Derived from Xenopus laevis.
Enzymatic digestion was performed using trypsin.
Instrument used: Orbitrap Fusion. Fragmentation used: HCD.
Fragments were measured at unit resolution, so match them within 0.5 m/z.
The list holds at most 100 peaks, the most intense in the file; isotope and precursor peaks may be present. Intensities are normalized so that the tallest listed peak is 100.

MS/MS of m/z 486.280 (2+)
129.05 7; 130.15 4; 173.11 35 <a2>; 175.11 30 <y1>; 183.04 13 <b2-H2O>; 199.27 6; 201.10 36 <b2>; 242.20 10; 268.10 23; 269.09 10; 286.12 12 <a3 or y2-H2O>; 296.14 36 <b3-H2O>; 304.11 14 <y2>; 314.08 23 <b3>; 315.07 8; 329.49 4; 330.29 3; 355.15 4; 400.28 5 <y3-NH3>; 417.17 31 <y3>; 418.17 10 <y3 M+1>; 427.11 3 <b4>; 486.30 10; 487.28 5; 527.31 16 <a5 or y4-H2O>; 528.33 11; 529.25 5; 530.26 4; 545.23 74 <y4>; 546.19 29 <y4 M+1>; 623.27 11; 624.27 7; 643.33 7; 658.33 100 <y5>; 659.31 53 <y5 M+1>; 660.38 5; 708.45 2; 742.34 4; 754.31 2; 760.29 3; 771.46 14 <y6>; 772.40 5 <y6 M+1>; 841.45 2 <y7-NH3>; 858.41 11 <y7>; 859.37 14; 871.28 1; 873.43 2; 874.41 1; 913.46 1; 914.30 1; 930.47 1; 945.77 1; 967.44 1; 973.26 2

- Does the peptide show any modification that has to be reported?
  Yes, the following: acetylation on the N-terminus.

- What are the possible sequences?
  {"(ac)-ASLLQLER": "firm"}

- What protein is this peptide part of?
  Dynactin subunit 4 (dctn4.S, A0A8J0UUK1), residues 2 to 9; number of other genes with the same peptide: 1.